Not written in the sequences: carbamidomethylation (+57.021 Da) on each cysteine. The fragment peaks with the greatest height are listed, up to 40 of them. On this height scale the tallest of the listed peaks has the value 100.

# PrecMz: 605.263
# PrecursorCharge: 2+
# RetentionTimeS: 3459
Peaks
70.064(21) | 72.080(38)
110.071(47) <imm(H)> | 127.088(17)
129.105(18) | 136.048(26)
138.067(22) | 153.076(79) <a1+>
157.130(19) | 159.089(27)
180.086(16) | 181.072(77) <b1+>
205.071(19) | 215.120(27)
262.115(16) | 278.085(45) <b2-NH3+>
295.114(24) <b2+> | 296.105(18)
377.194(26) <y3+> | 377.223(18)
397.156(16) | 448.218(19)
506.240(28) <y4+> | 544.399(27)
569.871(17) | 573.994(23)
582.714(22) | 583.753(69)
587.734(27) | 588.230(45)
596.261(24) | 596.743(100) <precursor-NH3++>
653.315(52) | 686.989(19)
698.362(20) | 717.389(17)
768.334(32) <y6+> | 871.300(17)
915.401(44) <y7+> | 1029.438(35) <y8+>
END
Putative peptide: (carb)-HNFDFEAMR
Confidence in the match: fairly high
Could also be: -
Mods: carbamylation on the N-terminus | Molecular formula: C52H72N16O16S | Monoisotopic mass: 1208.5033 Da | Explained intensity: 43% | From protein: Copper-containing nitrite reductase (aniA, I3R6L2) | Organism: Haloferax mediterranei | Neutral mass: 1208.511 Da | Order taken from the database: D4-F5, A7-R9

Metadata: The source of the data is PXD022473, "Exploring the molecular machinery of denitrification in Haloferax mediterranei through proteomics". Biological source: Haloferax mediterranei ATCC 33500. Sample details: strain: R-4 (ATCC 33500); material: membrane fraction (detergent micelles); genotype: wild type; treatment: anaerobic with 50 mM nitrate (denitrifying); time: 6 days anaerobic incubation; medium: 20% salt water with 0.5% yeast extract; extract: Triton X-100 solubilised membrane proteins; method: reversed-phase peptide LC, positive ESI QTOF, Auto MS/MS. The protein sample was treated with trypsin for digestion. Fragment ions were generated by CID.